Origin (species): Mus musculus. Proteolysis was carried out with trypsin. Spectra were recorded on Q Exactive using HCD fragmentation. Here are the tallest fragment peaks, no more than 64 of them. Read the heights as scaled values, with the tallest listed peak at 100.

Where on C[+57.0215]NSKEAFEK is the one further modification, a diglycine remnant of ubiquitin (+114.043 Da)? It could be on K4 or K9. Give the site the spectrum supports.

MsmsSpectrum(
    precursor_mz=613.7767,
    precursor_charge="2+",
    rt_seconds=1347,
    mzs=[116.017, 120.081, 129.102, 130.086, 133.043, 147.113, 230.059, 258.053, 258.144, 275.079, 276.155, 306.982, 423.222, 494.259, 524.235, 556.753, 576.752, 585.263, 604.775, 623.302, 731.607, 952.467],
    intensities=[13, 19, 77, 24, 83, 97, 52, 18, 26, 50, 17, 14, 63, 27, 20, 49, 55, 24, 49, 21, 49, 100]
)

What is seen for y1 at 147.113, y3 at 423.222 and y4 at 494.259 fits K4 and does not fit K9. The answer is K4, corresponding to C[+57.0215]NSK[+114.0429]EAFEK.

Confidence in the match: 0.99
Matched peaks: 120.081 is Imm-F | 129.102 is y1-H2O | 130.086 is y1-NH3 | 133.043 is a1 | 147.113 is y1 | 258.053 is b2-NH3 | 258.144 is y2-H2O | 275.079 is b2 | 276.155 is y2 | 423.222 is y3 | 494.259 is y4 | 604.775 is parent-H2O++ | 623.302 is y5 | 952.467 is y7